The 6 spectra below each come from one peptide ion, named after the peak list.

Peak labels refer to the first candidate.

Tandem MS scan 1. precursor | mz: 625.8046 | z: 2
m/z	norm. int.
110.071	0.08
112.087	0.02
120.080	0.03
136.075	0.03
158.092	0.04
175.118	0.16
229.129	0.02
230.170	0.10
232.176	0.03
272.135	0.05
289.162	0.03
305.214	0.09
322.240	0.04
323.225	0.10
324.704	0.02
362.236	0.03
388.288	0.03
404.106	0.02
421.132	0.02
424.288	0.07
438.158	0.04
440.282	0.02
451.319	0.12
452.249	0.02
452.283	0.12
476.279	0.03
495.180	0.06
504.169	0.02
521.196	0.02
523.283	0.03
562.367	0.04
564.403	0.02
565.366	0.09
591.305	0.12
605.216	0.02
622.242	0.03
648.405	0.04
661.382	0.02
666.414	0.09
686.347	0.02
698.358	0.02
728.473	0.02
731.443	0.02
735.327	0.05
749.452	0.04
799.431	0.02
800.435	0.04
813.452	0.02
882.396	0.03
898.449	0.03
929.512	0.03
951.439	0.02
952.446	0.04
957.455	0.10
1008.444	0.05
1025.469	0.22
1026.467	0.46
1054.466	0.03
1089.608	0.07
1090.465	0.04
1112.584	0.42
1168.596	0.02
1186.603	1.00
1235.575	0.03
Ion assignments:
175.12,y1
452.28,b1
666.41,b3
565.37,b2
305.21,whole tag
424.29,a1
735.33,y6-CH4SO
272.14,y2-NH3
749.45,b4-CH4SO
438.16,y3
158.09,y1-NH3
648.41,b3-H2O
622.24,y5-CH4SO
898.45,b5-CH4SO
120.08,F immonium
289.16,y2
521.20,y4-CH4SO
813.45,b4
112.09,R-NH3 immonium
421.13,y3-NH3
Rank 1: [+304.2071]-FLTM[+15.9949]C[+45.9877]NR
Chance of being right: 0.90
Other candidates: -

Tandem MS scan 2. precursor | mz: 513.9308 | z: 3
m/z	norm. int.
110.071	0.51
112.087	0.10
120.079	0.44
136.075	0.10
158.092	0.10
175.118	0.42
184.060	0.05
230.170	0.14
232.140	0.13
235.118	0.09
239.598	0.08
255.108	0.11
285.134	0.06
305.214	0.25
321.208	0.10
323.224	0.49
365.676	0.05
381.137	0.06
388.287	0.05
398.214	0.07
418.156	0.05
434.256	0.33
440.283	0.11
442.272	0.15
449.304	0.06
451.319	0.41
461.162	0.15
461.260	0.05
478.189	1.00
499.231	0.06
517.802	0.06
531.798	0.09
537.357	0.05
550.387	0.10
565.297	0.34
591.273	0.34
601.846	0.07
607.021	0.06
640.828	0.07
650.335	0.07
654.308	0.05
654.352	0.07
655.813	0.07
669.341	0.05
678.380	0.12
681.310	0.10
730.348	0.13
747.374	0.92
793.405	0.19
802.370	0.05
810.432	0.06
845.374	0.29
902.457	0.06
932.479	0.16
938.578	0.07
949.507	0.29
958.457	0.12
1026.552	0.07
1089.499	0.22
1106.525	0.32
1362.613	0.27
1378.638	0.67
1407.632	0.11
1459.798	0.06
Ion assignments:
478.19,y4
747.37,y6
175.12,y1
591.27,y5
565.30,b2
434.26,b1
1106.53,y9
949.51,b5
845.37,y7-NH3
305.21,whole tag
1089.50,y9-NH3
793.41,b4
932.48,b5-NH3
461.16,y4-NH3
232.14,y2
730.35,y6-NH3
958.46,y8-NH3
678.38,b3
112.09,R-NH3 immonium
158.09,y1-NH3
531.80,b6++
239.60,y4++
381.14,y3
365.68,y6-NH3++
Rank 1: [+304.2071]-EMIDRIPC[+45.9877]GR
Chance of being right: 0.90
Other candidates: -

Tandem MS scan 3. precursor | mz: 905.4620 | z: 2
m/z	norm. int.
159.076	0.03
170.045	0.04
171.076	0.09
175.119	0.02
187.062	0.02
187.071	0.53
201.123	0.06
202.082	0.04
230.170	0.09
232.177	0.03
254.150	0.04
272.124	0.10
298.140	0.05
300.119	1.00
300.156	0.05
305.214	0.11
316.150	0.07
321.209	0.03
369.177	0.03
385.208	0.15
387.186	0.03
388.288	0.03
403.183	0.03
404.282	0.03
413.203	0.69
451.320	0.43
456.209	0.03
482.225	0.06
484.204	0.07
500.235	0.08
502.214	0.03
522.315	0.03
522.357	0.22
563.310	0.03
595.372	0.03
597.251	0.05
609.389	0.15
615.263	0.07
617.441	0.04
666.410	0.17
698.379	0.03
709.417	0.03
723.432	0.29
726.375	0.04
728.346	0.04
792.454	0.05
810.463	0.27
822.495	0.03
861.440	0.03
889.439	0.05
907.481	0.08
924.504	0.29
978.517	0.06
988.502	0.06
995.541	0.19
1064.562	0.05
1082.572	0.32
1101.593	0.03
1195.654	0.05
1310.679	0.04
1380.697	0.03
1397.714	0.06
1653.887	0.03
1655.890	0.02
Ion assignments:
300.12,b3
413.20,b4
187.07,GE internal
451.32,y1
1082.57,y9
723.43,y5
924.50,y7
810.46,y6
522.36,y2
995.54,y8
666.41,y4
385.21,a4
609.39,y3
305.21,whole tag
272.12,a3
171.08,b2
500.24,b5
907.48,y7-NH3
316.15,ISD internal
615.26,b6
1397.71,y12
978.52,y8-NH3
482.23,b5-H2O
201.12,IS internal
300.16,GEI internal
1064.56,y9-H2O
792.45,y6-H2O
298.14,ISD-H2O internal
597.25,b6-H2O
1195.65,y10
728.35,b7
202.08,NS internal
1310.68,y11
1380.70,y12-NH3
403.18,SDLS internal
387.19,GEIS internal
159.08,SA internal
Rank 1: [Acetyl]-AGEISDLSANSGGSAK[TMTpro]
Chance of being right: 0.99
Other candidates: -

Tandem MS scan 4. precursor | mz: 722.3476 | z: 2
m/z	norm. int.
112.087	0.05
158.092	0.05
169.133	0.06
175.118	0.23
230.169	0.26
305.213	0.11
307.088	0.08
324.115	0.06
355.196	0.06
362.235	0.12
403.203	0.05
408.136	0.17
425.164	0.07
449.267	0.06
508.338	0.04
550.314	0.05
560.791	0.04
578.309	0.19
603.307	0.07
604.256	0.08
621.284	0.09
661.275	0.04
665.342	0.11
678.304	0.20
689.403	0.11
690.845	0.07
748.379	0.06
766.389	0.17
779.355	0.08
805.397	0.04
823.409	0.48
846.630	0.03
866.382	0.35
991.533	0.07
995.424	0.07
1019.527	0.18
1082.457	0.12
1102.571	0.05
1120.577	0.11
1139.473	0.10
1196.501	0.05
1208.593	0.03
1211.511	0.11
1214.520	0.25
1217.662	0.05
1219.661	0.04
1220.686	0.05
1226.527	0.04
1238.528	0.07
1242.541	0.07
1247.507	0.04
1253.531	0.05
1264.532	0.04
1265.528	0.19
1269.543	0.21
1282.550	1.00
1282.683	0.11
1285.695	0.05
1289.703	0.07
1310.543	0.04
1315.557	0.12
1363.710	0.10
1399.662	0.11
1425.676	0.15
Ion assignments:
823.41,b6
866.38,y8
175.12,y1
678.30,y6
578.31,b3
1019.53,b8
408.14,y3-NH3
766.39,b5
1082.46,y10
362.24,b1
1120.58,b9
665.34,b4
305.21,whole tag
621.28,y5
779.36,y7
307.09,y2-NH3
604.26,y5-NH3
995.42,y9
991.53,a8
425.16,y3
449.27,b2
324.12,y2
748.38,b5-H2O
355.20,TGPV internal
158.09,y1-NH3
112.09,R-NH3 immonium
550.31,a3
1102.57,b9-H2O
661.28,y6-NH3
805.40,b6-H2O
Rank 1: [+304.2071]-GSESTGPVTC[+45.9877]R
Chance of being right: 0.90
Other candidates: -

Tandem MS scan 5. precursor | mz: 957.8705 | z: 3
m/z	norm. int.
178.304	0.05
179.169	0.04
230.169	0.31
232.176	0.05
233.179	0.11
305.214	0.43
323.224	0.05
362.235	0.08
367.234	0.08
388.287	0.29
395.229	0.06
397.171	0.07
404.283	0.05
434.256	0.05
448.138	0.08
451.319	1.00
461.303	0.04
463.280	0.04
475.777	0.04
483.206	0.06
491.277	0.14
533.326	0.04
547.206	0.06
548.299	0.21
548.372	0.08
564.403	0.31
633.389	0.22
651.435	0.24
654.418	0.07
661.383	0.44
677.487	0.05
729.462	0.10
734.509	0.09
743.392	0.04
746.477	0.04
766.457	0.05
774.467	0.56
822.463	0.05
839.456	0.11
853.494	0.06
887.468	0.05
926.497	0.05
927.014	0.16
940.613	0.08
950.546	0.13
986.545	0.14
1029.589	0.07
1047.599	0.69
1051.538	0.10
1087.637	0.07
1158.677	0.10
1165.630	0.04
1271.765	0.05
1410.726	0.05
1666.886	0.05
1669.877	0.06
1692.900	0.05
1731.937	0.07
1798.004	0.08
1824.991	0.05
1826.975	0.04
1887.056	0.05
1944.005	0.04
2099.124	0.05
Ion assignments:
451.32,y1
1047.60,y7
774.47,b5
661.38,b4
305.21,whole tag
564.40,y2
651.44,y3
633.39,a4
548.30,b3
986.55,b7
491.28,b2
950.55,y6
362.24,b1
1029.59,y7-H2O
397.17,PPSD internal
853.49,y5
1824.99,b12
822.46,EYK[TMTpro]P internal
766.46,y4
746.48,a5
463.28,a2
475.78,y6++
Rank 1: [TMTpro]-GEGILPDGGEYK[TMTpro]PPSDSLK[TMTpro]
Chance of being right: 0.99
Other candidates: -

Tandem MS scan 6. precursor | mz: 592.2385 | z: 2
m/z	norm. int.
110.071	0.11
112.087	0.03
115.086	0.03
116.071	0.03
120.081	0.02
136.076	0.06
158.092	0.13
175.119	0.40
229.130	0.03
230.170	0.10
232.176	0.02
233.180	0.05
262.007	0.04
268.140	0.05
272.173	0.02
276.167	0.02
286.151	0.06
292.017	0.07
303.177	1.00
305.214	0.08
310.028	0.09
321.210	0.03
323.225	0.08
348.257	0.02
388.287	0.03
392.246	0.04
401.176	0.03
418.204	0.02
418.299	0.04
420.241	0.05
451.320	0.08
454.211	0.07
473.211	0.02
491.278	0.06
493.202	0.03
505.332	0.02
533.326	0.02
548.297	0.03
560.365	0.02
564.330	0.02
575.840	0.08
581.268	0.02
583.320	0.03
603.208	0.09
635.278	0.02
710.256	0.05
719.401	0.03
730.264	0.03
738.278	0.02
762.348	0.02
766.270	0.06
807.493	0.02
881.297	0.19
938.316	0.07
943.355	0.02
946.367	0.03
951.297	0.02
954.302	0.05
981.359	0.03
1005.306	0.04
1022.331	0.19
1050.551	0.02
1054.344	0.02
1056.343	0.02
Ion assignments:
303.18,y3
175.12,y1
881.30,b4
158.09,y1-NH3
603.21,b2
305.21,whole tag
938.32,b5
454.21,b1
136.08,Y immonium
766.27,b3
286.15,y3-NH3
730.26,y6
112.09,R-NH3 immonium
401.18,y4-NH3
229.13,y2-NH3
581.27,y5
418.20,y4
738.28,a3
Rank 1: [+304.2071]-C[+45.9877]C[+45.9877]YDGAR
Chance of being right: 0.90
Other candidates: -

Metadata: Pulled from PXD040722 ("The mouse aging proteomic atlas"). The sample derives from Mus musculus. The protease used was trypsin. Data acquired on Orbitrap Fusion Lumos.